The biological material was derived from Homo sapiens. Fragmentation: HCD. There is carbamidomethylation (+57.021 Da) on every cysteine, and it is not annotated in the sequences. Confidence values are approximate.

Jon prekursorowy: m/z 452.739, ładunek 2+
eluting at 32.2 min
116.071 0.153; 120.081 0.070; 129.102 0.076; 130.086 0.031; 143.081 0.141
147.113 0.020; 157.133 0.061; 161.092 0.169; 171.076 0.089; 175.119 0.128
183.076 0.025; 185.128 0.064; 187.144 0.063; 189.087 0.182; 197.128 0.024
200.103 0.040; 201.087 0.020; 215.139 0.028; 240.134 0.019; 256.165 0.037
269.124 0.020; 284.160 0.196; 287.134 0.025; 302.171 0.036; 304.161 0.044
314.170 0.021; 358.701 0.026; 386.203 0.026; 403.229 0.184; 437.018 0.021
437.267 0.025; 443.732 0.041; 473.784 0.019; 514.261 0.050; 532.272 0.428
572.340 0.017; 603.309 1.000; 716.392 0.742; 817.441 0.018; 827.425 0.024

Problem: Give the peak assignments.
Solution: 157.13 = LA-CO internal | 161.09 = a2+ | 171.08 = b2-H2O+ | 175.12 = y1+ | 183.08 = AE-H2O internal | 185.13 = LA internal | 187.14 = TL-CO internal | 189.09 = b2+ | 197.13 = TL-H2O internal | 201.09 = AE internal | 215.14 = TL internal | 284.16 = b3-H2O+ | 287.13 = y2-NH3+ | 302.17 = b3+ | 304.16 = y2+ | 314.17 = LAE internal | 358.70 = y6++ | 386.20 = y3-NH3+ | 403.23 = y3+ | 443.73 = precursor-H2O++ | 514.26 = y4-H2O+ | 532.27 = y4+ | 603.31 = y5+ | 716.39 = y6+ | 817.44 = y7+

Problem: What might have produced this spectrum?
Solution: STLAEVER - 99%

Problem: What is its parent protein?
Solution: U2 small nuclear ribonucleoprotein A' (SNRPA1, P09661), residues 212 to 219.

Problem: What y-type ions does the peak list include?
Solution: y1, y2, y3, y4, y5, y6 and y7.

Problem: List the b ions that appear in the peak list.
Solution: b2 and b3.